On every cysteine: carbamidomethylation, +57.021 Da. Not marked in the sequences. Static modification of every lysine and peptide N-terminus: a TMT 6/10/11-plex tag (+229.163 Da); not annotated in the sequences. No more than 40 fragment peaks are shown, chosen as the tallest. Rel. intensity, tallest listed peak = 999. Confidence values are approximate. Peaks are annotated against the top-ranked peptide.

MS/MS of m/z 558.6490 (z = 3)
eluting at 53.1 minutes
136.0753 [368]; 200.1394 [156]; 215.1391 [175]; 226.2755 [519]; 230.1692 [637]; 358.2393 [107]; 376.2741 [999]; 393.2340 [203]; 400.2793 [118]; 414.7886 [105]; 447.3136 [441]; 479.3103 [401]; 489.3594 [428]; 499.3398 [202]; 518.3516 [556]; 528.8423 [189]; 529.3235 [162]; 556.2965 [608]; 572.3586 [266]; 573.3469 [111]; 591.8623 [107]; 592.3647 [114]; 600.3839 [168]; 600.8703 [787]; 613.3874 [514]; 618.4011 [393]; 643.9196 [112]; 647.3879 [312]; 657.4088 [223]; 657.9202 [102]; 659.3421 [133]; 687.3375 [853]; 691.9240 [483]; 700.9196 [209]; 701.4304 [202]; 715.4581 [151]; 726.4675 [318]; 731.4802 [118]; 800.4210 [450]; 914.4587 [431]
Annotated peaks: y1 (376.2741) | y2 (447.3136) | y3 (518.3516) | y4 (647.3879) | b1 (393.2340) | b2 (556.2965) | b3 (687.3375) | b4 (800.4210) | b5 (914.4587) | a3 (659.3421) | Imm-Y (136.0753) | whole tag (230.1692)
Proposed peptides:
  YYMLNIEAAK, probability 99%
PTMs: only the fixed ones | Formula: C72[13C]8H126N14[15N]2O20S | Monoisotopic mass: 1672.9264 Da | Precursor mass error: -0.7 ppm | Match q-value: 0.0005 | From protein: Sorting nexin-5 (SNX5, Q9Y5X3) | Protein's organism: Homo sapiens | Precursor neutral mass: 1672.925 Da

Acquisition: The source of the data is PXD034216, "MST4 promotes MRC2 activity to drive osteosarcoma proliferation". This one is from Homo sapiens. Sample conditions: strain: SaOS-2; material: osteosarcoma cells; tmt mix: MST4 overexpression and empty vector control, three replicates each. Protease: trypsin. MS instrument: Orbitrap Fusion | fragmentation: HCD.